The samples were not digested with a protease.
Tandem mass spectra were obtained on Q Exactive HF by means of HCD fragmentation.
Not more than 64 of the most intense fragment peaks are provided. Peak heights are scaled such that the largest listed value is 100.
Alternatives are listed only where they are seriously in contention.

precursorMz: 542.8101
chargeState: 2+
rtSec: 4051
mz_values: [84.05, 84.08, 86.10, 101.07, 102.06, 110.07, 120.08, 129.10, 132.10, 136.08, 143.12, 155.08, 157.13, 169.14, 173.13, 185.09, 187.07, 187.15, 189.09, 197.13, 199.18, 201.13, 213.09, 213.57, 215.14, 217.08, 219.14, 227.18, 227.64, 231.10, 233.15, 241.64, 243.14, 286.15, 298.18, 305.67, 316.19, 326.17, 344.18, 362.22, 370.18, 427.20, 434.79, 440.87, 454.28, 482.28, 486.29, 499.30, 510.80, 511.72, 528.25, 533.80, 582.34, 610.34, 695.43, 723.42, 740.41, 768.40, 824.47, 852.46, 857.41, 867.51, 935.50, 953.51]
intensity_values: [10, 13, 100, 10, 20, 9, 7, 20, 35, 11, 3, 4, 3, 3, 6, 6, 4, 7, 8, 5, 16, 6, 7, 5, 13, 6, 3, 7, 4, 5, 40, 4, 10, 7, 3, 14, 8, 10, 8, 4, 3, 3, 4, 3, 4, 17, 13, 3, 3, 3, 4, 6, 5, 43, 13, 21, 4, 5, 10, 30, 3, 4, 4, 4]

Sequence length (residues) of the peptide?
Length: 9 residues.

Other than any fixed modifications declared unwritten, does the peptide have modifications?
No, there is none to report.

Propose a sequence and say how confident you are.
REPVQLETL, high, 99%

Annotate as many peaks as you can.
[(84.05, "E-H2O immonium"), (86.10, "L/I immonium"), (101.07, "Q immonium"), (102.06, "E immonium"), (132.10, "y1"), (169.14, "internal-PV-CO"), (197.13, "internal-PV"), (213.09, "internal-ET-H2O"), (215.14, "y2-H2O"), (231.10, "internal-ET"), (233.15, "y2"), (241.64, "b4++"), (243.14, "internal-LE"), (286.15, "b2"), (305.67, "b5++"), (326.17, "internal-EPV"), (344.18, "y3-H2O"), (362.22, "b6++"), (454.28, "a4"), (482.28, "b4"), (533.80, "precursor-H2O++"), (582.34, "a5"), (610.34, "b5"), (695.43, "a6"), (723.42, "b6"), (824.47, "a7"), (852.46, "b7"), (935.50, "b8-H2O"), (953.51, "b8")]

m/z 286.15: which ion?
The m/z 286.15 peak is b2, meaning the first 2 residues (RE), charge 1+.

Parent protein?
Small nuclear ribonucleoprotein Sm D1 (SNRPD1, P62314), residues 50 to 58.